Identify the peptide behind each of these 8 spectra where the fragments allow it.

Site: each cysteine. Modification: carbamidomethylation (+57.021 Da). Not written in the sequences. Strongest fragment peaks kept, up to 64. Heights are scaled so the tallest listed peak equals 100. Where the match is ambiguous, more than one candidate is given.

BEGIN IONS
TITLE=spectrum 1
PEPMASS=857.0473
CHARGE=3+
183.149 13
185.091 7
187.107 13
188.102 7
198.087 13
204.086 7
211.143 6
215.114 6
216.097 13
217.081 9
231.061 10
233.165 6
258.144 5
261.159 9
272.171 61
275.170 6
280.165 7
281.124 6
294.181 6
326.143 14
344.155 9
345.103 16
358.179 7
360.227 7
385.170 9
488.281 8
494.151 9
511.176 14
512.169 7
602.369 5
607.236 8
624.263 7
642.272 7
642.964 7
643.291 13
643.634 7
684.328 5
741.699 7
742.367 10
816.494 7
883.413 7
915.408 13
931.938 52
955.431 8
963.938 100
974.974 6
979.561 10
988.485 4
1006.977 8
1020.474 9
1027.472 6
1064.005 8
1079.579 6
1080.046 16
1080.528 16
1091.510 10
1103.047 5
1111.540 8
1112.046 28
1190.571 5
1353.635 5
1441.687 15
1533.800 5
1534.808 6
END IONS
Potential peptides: no reliable match

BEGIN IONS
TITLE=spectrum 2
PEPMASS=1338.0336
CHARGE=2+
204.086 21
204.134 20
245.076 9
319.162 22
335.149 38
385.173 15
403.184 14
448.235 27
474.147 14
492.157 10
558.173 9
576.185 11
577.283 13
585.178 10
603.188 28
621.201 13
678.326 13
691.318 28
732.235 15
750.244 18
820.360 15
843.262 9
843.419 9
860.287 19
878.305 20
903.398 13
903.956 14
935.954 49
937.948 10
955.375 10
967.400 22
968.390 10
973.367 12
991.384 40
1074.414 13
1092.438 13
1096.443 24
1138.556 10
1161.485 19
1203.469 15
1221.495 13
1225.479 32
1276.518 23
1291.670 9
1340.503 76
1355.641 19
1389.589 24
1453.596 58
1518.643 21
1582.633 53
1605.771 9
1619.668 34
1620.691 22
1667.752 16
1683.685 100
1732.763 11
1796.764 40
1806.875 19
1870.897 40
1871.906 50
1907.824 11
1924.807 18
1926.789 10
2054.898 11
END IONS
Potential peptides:
#1 SSSDDEEQLTELDEEM[Oxidation]ENEICR picked at isotope +1, probability 99%
Assigned peaks:
mz,ion
245.08,internal DE
335.15,y2
448.24,y3
474.15,b5-H2O
492.16,b5
577.28,y4
603.19,b6-H2O
621.20,b6
691.32,y5
732.24,b7-H2O
750.24,b7
820.36,y6
860.29,b8-H2O
878.31,b8
903.40,y7-CH4SO
967.40,y7
968.39,y7 M+1
973.37,b9-H2O
991.38,b9
1074.41,b10-H2O
1092.44,b10
1096.44,y8
1161.49,y9-CH4SO
1203.47,b11-H2O
1221.50,b11
1225.48,y9
1276.52,y10-CH4SO
1340.50,y10
1389.59,y11-CH4SO
1453.60,y11
1518.64,y12-CH4SO
1582.63,y12
1619.67,y13-CH4SO
1620.69,y13-CH4SO M+1
1683.69,y13
1732.76,y14-CH4SO
1796.76,y14
1907.82,y15-NH3
1924.81,y15

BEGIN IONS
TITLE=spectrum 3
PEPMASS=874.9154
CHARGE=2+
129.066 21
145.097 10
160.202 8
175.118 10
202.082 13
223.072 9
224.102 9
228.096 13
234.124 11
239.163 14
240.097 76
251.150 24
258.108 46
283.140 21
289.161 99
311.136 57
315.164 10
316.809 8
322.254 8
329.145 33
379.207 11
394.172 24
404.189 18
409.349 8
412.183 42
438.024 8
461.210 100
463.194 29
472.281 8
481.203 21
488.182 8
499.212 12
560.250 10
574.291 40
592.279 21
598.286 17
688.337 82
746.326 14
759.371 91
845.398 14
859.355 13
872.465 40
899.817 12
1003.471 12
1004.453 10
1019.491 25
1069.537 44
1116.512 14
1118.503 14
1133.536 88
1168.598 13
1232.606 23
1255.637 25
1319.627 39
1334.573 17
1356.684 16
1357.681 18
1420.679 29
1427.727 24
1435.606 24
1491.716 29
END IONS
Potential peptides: not identified

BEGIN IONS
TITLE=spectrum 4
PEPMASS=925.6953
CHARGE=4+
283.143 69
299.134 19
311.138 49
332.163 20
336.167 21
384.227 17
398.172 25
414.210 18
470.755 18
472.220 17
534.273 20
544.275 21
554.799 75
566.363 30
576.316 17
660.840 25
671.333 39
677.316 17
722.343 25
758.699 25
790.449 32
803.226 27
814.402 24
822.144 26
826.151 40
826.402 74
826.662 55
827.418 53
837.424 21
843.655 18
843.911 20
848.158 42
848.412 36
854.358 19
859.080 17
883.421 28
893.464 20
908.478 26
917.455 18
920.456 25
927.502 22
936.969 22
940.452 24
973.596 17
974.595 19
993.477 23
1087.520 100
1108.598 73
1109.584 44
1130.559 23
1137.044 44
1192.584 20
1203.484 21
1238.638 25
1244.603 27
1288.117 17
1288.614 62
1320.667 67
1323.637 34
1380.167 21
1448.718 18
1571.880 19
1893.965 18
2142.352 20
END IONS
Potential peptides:
#1 FYSPNIM[Oxidation]ALASSQVGEDSLSHQPDPAIGVHLMDR picked at isotope +1, probability 99%
Assigned peaks:
mz,ion
283.14,a2
299.13,internal SPN
311.14,b2
332.16,internal IM[Oxidation]A
336.17,y5++
398.17,b3
414.21,y7++
470.76,y8++
472.22,internal PNIM[Oxidation]
534.27,y4
554.80,y10++
660.84,y12++
671.33,y5
722.34,b6
826.15,y31++++
826.40,y31++++ M+1
826.66,y31++++ M+2
827.42,y7
859.08,y24+++
893.46,y16++
920.46,y26+++
936.97,y17++
1087.52,y20++
1108.60,y10
1109.58,y10 M+1
1137.04,y21++
1192.58,y22-NH3++
1244.60,y23++
1288.12,y24++
1288.61,y24++ M+1
1320.67,y12
1323.64,y25++
1380.17,b26++
1448.72,y13

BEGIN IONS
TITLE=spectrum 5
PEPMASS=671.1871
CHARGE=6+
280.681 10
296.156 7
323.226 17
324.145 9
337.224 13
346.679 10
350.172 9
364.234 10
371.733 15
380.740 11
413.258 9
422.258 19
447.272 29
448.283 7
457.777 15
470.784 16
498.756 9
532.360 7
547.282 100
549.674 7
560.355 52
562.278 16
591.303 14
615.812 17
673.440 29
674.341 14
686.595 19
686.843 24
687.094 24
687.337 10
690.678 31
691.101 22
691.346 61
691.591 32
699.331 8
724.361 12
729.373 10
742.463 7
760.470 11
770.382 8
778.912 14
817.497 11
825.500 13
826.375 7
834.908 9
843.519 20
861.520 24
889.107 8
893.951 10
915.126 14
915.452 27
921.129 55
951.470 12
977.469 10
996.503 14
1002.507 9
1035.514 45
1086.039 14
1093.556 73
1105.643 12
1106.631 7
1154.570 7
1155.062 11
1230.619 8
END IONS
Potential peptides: not identified

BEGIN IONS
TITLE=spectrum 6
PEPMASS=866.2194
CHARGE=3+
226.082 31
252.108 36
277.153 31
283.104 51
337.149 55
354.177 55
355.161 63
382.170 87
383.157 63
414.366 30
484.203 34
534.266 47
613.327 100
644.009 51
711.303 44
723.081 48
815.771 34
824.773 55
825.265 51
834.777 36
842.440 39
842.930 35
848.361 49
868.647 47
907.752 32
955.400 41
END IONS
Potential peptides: no confident match

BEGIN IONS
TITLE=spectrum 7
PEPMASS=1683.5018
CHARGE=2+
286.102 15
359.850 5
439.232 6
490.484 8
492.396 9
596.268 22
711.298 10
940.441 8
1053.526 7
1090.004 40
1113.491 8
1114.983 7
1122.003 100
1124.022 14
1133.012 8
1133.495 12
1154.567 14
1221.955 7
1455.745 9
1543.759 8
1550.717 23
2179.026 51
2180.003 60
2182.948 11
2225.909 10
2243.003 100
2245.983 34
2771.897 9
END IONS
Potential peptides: no confident match

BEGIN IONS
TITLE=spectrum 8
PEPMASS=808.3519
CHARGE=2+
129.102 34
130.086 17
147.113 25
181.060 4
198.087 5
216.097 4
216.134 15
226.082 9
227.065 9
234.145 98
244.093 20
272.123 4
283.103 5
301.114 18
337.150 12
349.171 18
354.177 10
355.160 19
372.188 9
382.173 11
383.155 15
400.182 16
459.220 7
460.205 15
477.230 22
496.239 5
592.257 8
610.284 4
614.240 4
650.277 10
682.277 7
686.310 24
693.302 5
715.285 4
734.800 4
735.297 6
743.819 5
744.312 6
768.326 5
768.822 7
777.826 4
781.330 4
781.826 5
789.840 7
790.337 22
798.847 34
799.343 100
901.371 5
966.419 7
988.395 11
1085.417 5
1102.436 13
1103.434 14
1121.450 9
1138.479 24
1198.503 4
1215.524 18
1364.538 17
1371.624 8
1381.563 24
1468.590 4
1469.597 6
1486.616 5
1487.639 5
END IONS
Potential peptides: no confident match

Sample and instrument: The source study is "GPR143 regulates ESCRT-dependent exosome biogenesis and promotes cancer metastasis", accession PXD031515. The sample was prepared from Homo sapiens. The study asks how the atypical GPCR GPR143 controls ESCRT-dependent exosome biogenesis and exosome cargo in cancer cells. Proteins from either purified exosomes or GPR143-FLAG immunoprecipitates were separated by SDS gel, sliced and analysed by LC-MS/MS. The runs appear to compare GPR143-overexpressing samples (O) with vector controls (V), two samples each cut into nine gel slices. Instrument | Q Exactive.